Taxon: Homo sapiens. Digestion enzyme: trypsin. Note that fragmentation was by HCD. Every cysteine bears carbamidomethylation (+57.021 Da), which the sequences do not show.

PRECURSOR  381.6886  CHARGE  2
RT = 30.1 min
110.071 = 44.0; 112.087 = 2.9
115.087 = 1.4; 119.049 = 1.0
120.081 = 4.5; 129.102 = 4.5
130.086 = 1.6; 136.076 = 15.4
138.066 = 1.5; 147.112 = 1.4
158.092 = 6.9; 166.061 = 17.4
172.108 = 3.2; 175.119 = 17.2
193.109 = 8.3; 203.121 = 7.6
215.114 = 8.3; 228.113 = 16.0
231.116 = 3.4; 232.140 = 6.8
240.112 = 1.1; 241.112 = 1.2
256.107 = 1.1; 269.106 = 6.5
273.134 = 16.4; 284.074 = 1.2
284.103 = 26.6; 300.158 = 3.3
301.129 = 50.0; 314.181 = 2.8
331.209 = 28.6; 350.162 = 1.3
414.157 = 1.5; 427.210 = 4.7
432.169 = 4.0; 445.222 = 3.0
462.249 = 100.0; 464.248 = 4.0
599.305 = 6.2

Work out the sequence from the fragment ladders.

The neutral mass is 761.363 Da for the 2+ precursor at m/z 381.6886.

With water plus a proton (19.018) as the starting point, the y ladder from the C-terminus reads:
y1 175.119: +156.101 = R
y2 232.140: +57.021 = G
y3 331.209: +99.069 = V
y4 462.249: +131.040 = M
y5 599.305: +137.056 = H
Mass difference, last y ion to MH+: 163.06 = Y

The b ladder begins at 1.007 (a proton) and is read from the N-terminus:
b2 301.129: +300.122 = perhaps H + Y, or N + W (order unknown)
b3 432.169: +131.040 = M
Last b ion to MH+ minus water: 312.19 = maybe R + R

matched_peptide = YHMVGR; calculated_mass = 761.364 Da.

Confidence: 99%
Peaks accounted for:
ion	m/z
y1	175.119
y2	232.140
y3	331.209
y4	462.249
y5	599.305
y5++	300.158
b2	301.129
b3	432.169
y1-NH3	158.092
y2-NH3	215.114
y3-NH3	314.181
y4-NH3	445.222
b3-H2O	414.157
a2	273.134
int MV-CO	203.121
int MV	231.116
int HM-CO	241.112
int HM	269.106
H immonium	110.071
R-NH3 immonium	112.087
Y immonium	136.076